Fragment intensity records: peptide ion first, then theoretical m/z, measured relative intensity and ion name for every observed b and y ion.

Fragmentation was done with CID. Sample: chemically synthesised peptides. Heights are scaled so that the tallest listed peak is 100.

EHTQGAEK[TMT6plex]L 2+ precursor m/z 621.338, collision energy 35
1) 248.611	19 (b4 2+)
2) 267.109	36 (b2)
3) 368.156	11 (b3)
4) 488.287	23 (y7 2+)
5) 489.360	55 (y2)
6) 496.215	9 (b4)
7) 553.237	9 (b5)
8) 555.791	100 (b8 2+)
9) 556.817	41 (y8 2+)
10) 689.440	15 (y4)
11) 746.461	65 (y5)
12) 753.316	13 (b7)
13) 874.520	38 (y6)
14) 975.567	62 (y7)

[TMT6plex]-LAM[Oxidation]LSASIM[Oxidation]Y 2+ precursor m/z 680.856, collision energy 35
1) 329.117	62 (y2)
2) 343.254	2 (b1)
3) 414.291	3 (b2)
4) 442.201	12 (y3)
5) 529.233	16 (y4)
6) 561.327	7 (b3)
7) 600.270	7 (y5)
8) 674.411	5 (b4)
9) 761.443	12 (b5)
10) 800.386	2 (y7)
11) 832.480	38 (b6)
12) 919.512	22 (b7)
13) 1032.596	100 (b8)
14) 1179.631	2 (b9)

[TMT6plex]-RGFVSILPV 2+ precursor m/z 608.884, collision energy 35
1) 215.139	14 (y2)
2) 328.223	6 (y3)
3) 345.218	4 (b4 2+)
4) 443.293	100 (b2)
5) 445.276	8 (b6 2+)
6) 501.819	28 (b7 2+)
7) 528.339	2 (y5)
8) 550.345	17 (b8 2+)
9) 590.361	19 (b3)
10) 889.546	5 (b6)
11) 1002.630	28 (b7)

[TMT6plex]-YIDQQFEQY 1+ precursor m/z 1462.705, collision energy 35
1) 506.318	10 (b2)
2) 621.345	68 (b3)
3) 749.403	19 (b4)
4) 877.462	44 (b5)
5) 1024.530	40 (b6)
6) 1153.573	79 (b7)
7) 1281.631	100 (b8)

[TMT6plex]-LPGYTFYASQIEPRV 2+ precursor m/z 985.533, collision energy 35
1) 343.254	24 (b1)
2) 371.240	20 (y3)
3) 497.328	3 (b3)
4) 500.283	2 (y4)
5) 613.367	3 (y5)
6) 660.392	5 (b4)
7) 741.425	3 (y6)
8) 761.440	4 (b5)
9) 814.409	11 (y14 2+)
10) 828.457	9 (y7)
11) 899.495	11 (y8)
12) 908.508	6 (b6)
13) 926.993	8 (b14 2+)
14) 1062.558	12 (y9)
15) 1071.571	5 (b7)
16) 1142.608	5 (b8)
17) 1209.626	10 (y10)
18) 1229.640	3 (b9)
19) 1310.674	12 (y11)
20) 1357.699	4 (b10)
21) 1470.783	4 (b11)
22) 1473.737	3 (y12)
23) 1530.759	5 (y13)
24) 1599.826	23 (b12)
25) 1627.812	100 (y14)

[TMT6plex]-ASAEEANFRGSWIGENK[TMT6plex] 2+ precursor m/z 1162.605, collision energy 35
1) 376.276	41 (y1)
2) 388.239	15 (b2)
3) 459.276	20 (b3)
4) 490.319	73 (y2)
5) 560.303	12 (y8 2+)
6) 588.319	66 (b4)
7) 603.309	7 (b9 2+)
8) 619.361	15 (y3)
9) 675.336	5 (b11 2+)
10) 676.383	100 (y4)
11) 711.888	10 (y10 2+)
12) 717.362	68 (b5)
13) 768.376	10 (b12 2+)
14) 788.399	34 (b6)
15) 789.467	63 (y5)
16) 804.428	88 (y12 2+)
17) 853.428	12 (b14 2+)
18) 868.950	17 (y13 2+)
19) 902.442	37 (b7)
20) 917.950	15 (b15 2+)
21) 933.471	7 (y14 2+)
22) 968.989	5 (y15 2+)
23) 974.971	10 (b16 2+)
24) 975.546	95 (y6)
25) 1012.505	32 (y16 2+)
26) 1049.510	22 (b8)
27) 1062.578	29 (y7)
28) 1119.600	93 (y8)
29) 1205.611	34 (b9)
30) 1262.633	12 (b10)
31) 1275.701	12 (y9)
32) 1349.665	20 (b11)
33) 1422.769	15 (y10)
34) 1535.744	17 (b12)
35) 1536.812	54 (y11)
36) 1607.849	34 (y12)
37) 1648.828	22 (b13)
38) 1705.850	5 (b14)
39) 1736.892	15 (y13)
40) 1834.892	27 (b15)
41) 1865.934	10 (y14)
42) 1936.971	10 (y15)
43) 1948.935	10 (b16)